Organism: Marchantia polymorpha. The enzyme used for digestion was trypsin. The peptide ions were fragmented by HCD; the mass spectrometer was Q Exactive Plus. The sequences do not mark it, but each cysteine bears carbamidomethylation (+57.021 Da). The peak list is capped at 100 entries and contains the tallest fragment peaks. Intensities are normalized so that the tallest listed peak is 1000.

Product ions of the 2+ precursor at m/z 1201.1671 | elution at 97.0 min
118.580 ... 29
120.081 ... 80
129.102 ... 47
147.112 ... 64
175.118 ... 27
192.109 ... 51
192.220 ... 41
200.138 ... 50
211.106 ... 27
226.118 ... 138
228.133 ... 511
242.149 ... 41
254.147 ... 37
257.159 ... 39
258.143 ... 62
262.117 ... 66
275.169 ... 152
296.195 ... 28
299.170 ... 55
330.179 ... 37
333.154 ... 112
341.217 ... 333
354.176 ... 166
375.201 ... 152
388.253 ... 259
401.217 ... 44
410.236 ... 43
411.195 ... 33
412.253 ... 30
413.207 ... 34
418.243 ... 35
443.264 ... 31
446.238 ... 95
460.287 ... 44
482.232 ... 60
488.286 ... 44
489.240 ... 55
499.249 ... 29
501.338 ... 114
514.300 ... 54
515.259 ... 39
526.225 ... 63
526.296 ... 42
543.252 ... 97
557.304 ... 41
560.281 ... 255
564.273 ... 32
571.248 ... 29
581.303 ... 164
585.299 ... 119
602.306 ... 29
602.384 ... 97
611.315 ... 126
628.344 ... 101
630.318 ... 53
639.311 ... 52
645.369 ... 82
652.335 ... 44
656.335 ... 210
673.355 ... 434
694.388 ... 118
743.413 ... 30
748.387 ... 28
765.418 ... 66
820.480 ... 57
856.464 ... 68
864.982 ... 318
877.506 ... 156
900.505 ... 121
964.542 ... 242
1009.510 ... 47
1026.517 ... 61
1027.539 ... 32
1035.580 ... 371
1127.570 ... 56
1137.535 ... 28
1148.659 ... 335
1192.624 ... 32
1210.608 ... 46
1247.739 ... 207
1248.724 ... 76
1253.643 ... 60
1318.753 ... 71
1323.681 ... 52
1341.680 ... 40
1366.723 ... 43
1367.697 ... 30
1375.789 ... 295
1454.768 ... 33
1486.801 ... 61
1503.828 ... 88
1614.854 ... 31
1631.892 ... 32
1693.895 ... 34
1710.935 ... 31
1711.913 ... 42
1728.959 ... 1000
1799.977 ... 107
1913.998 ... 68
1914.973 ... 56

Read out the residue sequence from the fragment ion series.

The precursor ion at m/z 1201.1671 carries charge 2+, so its neutral mass is 2400.320 Da.

y series read C-terminus first; origin at water plus a proton (19.018):
y1 147.112: +128.094 = K
y2 275.169: +128.057 = Q
y3 388.253: +113.084 = L/I
y4 501.338: +113.085 = L/I
y5 602.384: +101.046 = T
y7 820.480: +218.096 = a gap (could be A + F, in either order)
y8 877.506: +57.026 = G
y9 964.542: +87.036 = S
y10 1035.580: +71.038 = A
y11 1148.659: +113.079 = L/I
y12 1247.739: +99.080 = V
y 1375.789: +128.050 = a gap (could be Q, or A + G, in either order)
y 1503.828: +128.039 = Q
y 1631.892: +128.064 = Q
y 1728.959: +97.067 = P
y 1799.977: +71.018 = A
Delta mass, final y ion to intact peptide (MH+): 601.35 = a stretch that the mass alone does not identify

Stepping through the b ions from the N-terminus, beginning from a proton (1.007):
b2 228.133: +227.126 = a gap (could be A + R, or L/I + N, or Q + V, in either order)
b3 341.217: +113.084 = L/I
b4 488.286: +147.069 = F
b6 673.355: +185.069 = a gap (could be A + N, or G + Q, in either order)
b 1026.517: +353.162 = a stretch that the mass alone does not identify
b 1253.643: +227.126 = a gap (could be A + R, or L/I + N, or Q + V, in either order)
b 1366.723: +113.080 = L/I

Between the cleavages of b 488.286 and y 1799.977, by the precursor mass: 114.07 = N

Together the steps give [227.126 Da]LFNAPQQ[128.050 Da]VLASG[218.096 Da]TLLQK, with each open stretch written as its mass. L is written for L/I.

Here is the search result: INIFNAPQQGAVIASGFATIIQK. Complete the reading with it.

- IN: calculated 227.127, observed 227.126
- GA: calculated 128.059, observed 128.050
- FA: calculated 218.106, observed 218.096
The peptide's calculated mass is 2400.317 Da.

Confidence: 99%
Peak labels: 147.112 y1+ | 275.169 y2+ | 388.253 y3+ | 501.338 y4+ | 602.384 y5+ | 820.480 y7+ | 877.506 y8+ | 964.542 y9+ | 1035.580 y10+ | 1148.659 y11+ | 1247.739 y12+ | 1318.753 y13+ | 1375.789 y14+ | 1503.828 y15+ | 1631.892 y16+ | 1728.959 y17+ | 864.982 y17++ | 1799.977 y18+ | 900.505 y18++ | 228.133 b2+ | 341.217 b3+ | 488.286 b4+ | 673.355 b6+ | 1026.517 b9+ | 1253.643 b12+ | 1366.723 b13+ | 129.102 y1-H2O+ | 257.159 y2-H2O+ | 258.143 y2-NH3+ | 1486.801 y15-NH3+ | 743.413 y15-H2O++ | 1614.854 y16-NH3+ | 1710.935 y17-H2O+ | 1711.913 y17-NH3+ | 856.464 y17-NH3++ | 211.106 b2-NH3+ | 585.299 b5-NH3+ | 656.335 b6-NH3+ | 1009.510 b9-NH3+ | 200.138 a2+ | 460.287 a4+ | 645.369 a6+ | 226.118 internal-PQ | 242.149 internal-IQ | 262.117 internal-FN | 333.154 internal-FNA | 354.176 internal-PQQ | 375.201 internal-NIF | 411.195 internal-NAPQ | 446.238 internal-IFNA | 482.232 internal-PQQGA | 489.240 internal-NIFN | 581.303 internal-PQQGAV | 120.081 F immonium